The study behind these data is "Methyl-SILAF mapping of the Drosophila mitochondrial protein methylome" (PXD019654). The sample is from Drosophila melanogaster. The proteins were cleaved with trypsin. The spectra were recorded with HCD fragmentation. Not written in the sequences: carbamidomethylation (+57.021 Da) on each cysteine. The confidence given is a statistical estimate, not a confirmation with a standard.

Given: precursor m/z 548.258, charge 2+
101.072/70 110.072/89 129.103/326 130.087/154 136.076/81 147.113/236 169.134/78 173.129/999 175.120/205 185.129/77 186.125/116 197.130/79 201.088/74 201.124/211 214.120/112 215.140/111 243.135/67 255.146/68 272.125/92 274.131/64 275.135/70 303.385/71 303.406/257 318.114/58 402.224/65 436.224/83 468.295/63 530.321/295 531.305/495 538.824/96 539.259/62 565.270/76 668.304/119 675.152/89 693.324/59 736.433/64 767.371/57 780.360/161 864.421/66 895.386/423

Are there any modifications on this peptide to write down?
The answer is no.

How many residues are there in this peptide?
A total of 10 residues.

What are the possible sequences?
SLDSQESAMK
Estimated probability: 0.99

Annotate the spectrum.
147.113 → y1
436.224 → y4
565.270 → y5
693.324 → y6
780.360 → y7
895.386 → y8
201.124 → b2
129.103 → y1-H2O
130.087 → y1-NH3
274.131 → y5-H2O 2+
173.129 → a2
101.072 → immonium Q